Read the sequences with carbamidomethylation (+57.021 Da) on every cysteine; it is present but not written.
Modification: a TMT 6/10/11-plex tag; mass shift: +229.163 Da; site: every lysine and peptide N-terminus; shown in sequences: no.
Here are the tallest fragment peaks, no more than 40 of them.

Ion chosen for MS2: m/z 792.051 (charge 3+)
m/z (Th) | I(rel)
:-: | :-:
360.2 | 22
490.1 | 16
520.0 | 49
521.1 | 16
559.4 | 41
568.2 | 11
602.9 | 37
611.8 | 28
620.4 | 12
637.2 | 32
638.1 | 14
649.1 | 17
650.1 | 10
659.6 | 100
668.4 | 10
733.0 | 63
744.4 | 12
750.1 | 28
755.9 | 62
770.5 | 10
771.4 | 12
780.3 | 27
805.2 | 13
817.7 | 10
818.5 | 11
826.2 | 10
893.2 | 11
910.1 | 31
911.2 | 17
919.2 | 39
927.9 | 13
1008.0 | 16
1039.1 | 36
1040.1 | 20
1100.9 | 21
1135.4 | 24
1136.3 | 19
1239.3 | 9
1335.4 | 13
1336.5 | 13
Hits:
#1 LFFPASGSVSIECTECGQR (secure)
Chemical formula: C99[13C]4H161N26[15N]O33S2
Theoretical neutral mass: 2373.1296 Da
Observed mass: 2373.131 Da
Order not fixed by the main ion series: L1-F2, P4-A5, S6-V9, G17-Q18
Interpreted peaks: b12^2 (733.0), y4 (520.0), b9-18^2 (559.4), b10-18^2 (602.9), y8 (1039.1), b3 (637.2), y7 (910.1), y6 (750.1), b10^2 (611.8), b9 (1135.4), y3 (360.2), b18^2 (1100.9), y8 M+1 (1040.1), b9 M+1 (1136.3), y7 M+1 (911.2), y5 (649.1), b2 (490.1), b16^2 (1008.0), y4 M+1 (521.1), b3 M+1 (638.1), b15^2 (927.9), b11 M+1 (1336.5), b5 (805.2), b11 (1335.4), y10^2 (620.4), y7-17 (893.2), b11^2 (668.4), y10 (1239.3)

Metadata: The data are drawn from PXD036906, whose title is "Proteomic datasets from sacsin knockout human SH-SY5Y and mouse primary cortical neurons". The sample comes from Mus musculus. Proteolysis was carried out with trypsin. Fragmentation | CID. Expect fragment mass errors of up to 0.5 m/z.